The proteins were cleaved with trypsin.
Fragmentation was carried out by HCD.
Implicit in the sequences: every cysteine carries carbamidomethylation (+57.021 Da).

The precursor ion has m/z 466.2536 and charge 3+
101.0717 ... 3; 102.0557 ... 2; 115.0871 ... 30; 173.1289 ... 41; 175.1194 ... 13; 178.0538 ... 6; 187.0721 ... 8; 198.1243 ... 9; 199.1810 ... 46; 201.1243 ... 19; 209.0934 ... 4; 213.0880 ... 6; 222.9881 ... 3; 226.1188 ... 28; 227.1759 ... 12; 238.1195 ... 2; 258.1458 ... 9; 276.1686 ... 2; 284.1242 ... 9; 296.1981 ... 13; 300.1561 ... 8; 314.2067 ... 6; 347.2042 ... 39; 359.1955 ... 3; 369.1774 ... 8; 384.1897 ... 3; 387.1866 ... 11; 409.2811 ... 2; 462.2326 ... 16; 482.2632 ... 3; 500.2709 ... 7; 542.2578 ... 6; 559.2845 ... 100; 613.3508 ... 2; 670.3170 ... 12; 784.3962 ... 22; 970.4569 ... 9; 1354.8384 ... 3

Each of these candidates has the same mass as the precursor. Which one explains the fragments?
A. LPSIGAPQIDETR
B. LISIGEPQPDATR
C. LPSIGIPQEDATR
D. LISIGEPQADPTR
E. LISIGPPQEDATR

Which one? B, LISIGEPQPDATR.

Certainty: secure, 99%
Fragment matches: 101.0717: imm. Q; 102.0557: imm. E; 173.1289: IS-CO internal; 175.1194: y1; 187.0721: GE internal; 198.1243: PQ-CO internal; 199.1810: a2; 201.1243: IS internal; 213.0880: PD internal; 226.1188: PQ internal; 227.1759: b2; 258.1458: SIG internal; 276.1686: y2; 284.1242: GEP internal; 296.1981: b3-H2O; 300.1561: IGE internal; 314.2067: b3; 347.2042: y3; 384.1897: y7-NH3++; 387.1866: SIGE internal; 409.2811: b4-H2O; 462.2326: y4; 542.2578: y5-NH3; 559.2845: y5; 613.3508: b6; 670.3170: y6-NH3; 784.3962: y7; 970.4569: y9